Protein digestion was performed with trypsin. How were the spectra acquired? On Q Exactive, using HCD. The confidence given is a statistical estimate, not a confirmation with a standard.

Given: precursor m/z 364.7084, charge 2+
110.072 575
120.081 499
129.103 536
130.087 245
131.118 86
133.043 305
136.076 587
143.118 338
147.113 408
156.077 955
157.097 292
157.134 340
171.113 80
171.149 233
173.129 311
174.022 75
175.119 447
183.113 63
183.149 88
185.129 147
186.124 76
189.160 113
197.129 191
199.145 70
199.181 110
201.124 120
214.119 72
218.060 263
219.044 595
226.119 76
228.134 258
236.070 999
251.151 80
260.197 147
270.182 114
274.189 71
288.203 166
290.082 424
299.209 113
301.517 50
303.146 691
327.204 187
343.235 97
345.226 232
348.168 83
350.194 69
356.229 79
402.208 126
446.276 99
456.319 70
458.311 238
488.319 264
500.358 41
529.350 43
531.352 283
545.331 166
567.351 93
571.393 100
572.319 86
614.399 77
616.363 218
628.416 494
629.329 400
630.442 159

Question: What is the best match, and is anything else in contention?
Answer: VGGLVFH [secure, 98%]

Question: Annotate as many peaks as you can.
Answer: imm H 110.072, imm F 120.081, a2 129.103, y1 156.077, b2 157.097, a3 186.124, b3 214.119, int. GGL 228.134, int. GLV 270.182, a4 299.209, y2 303.146, b4 327.204, y3 402.208, y5 572.319

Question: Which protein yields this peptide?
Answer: Histone-lysine N-methyltransferase 2D (KMT2D, O14686, Homo sapiens), residues 5180 to 5186; the same sequence is also encoded elsewhere (other genes: 17).

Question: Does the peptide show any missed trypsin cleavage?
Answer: No.